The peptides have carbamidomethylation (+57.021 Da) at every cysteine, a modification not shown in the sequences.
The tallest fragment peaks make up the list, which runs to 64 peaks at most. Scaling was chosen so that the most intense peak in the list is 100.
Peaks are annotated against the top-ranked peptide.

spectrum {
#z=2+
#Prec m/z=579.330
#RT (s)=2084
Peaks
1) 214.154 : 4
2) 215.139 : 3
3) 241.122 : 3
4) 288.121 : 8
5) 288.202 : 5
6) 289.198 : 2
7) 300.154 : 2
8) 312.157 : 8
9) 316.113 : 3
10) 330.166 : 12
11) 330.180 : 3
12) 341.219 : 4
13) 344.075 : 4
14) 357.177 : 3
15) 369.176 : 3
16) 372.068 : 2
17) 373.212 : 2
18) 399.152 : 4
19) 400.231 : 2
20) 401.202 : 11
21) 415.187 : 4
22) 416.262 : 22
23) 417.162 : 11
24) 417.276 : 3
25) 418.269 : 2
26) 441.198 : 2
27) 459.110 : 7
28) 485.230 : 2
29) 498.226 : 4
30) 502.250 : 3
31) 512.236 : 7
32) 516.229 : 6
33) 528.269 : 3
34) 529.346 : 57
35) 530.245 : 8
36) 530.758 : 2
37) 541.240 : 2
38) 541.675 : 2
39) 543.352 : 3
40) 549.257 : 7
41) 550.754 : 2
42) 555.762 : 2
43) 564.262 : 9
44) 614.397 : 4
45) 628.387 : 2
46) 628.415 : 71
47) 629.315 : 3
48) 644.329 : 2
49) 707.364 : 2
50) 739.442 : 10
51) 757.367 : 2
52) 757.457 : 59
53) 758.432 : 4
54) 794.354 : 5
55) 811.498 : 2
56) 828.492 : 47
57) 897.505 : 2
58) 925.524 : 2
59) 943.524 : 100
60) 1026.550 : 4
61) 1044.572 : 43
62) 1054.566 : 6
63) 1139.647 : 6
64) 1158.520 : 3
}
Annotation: b_2 = 215.139, internal TDA = 288.121, y_2 = 288.202, internal AEV = 300.154, b_3-H2O = 312.157, internal DAE = 316.113, b_3 = 330.166, internal VLQ = 341.219, b_4 = 401.202, y_3 = 416.262, internal TDAE = 417.162, a_5 = 502.250, b_5-H2O = 512.236, y_4 = 529.346, b_5 = 530.245, y_5 = 628.415, b_6 = 629.315, y_6-H2O = 739.442, y_6 = 757.457, y_7 = 828.492, y_8 = 943.524, y_9-H2O = 1026.550, y_9 = 1044.572
ID: LTDAEVLQIR [0.99]
Calculated monoisotopic mass: 1156.6452 Da | Bond coverage: 8 of 9 | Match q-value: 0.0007 | Protein's organism: Caulobacter vibrioides | Order not shown by the fragments: I9-R10

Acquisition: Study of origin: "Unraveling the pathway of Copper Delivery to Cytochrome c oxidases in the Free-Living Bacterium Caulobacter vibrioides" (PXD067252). Sample species: Caulobacter vibrioides NA1000. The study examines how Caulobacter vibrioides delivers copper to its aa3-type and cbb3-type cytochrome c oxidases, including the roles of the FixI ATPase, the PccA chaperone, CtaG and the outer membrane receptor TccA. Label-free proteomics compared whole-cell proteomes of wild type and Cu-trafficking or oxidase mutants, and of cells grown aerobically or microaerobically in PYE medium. Recorded for this sample: strain: NA1000; material: whole cells. The sample was digested using trypsin. Measured on timsTOF Pro.